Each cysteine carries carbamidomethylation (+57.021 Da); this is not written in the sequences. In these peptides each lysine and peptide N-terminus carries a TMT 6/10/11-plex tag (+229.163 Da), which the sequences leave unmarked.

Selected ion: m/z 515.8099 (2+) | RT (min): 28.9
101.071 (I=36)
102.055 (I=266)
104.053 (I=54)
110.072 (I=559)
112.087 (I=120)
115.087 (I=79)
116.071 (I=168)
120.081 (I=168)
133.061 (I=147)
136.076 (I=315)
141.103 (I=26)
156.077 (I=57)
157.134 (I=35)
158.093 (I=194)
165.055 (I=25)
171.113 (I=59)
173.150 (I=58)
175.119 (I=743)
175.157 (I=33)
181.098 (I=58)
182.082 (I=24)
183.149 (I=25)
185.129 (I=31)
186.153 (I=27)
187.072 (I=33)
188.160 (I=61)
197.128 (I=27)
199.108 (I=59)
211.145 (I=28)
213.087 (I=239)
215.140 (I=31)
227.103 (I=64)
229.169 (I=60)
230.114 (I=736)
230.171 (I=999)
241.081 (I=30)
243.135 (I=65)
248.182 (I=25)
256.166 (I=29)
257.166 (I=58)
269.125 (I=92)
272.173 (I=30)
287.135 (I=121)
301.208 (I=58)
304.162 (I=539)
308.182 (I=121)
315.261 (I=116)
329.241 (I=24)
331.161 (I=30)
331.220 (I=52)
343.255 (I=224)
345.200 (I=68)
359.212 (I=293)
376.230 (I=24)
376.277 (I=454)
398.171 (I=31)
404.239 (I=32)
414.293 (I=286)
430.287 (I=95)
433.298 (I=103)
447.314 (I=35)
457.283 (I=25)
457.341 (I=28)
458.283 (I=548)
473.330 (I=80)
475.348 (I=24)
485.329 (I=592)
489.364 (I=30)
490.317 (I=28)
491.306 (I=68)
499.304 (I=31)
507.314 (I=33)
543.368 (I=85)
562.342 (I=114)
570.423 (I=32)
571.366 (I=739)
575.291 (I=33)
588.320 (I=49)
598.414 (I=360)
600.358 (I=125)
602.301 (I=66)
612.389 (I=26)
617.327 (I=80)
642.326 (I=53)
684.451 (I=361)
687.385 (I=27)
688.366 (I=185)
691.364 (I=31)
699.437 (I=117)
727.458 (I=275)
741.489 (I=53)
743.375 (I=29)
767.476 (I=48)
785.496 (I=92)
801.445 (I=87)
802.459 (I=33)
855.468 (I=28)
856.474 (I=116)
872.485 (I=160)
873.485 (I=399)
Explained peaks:
- 175.119: y1 +R
- 304.162: y2 +E
- 617.327: y5 +ALE
- 688.366: y6 +A
- 343.255: b1 +L
- 414.293: b2 +A
- 485.329: b3 +A
- 598.414: b4 +L
- 727.458: b5 +E
- 158.093: y1-NH3
- 287.135: y2-NH3
- 315.261: a1
- 570.423: a4
- 256.166: internal AAL
- 102.055: imm. E
- 112.087: imm. R-NH3
- 230.171: cleaved tag
Top candidate: LAALEER, probability 98%
Elemental formula: C42[13C]4H80N11[15N]O14 | Backbone bonds with an ion: 6 of 6 | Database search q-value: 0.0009 | Source protein: Olfactomedin-like protein 3 (OLFML3, Q9NRN5) | Residues: 34-40 | Precursor neutral mass: 1029.605 Da | Residues the ladder does not order: none

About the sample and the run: This sample is of Homo sapiens origin. Sample details: run type: fraction series; material: synovial tissue; mixed groups: rheumatoid arthritis pools and osteoarthritis pools; extract: high pH reversed-phase peptide fraction. The digestion used trypsin. Spectra were recorded on Q Exactive using HCD fragmentation.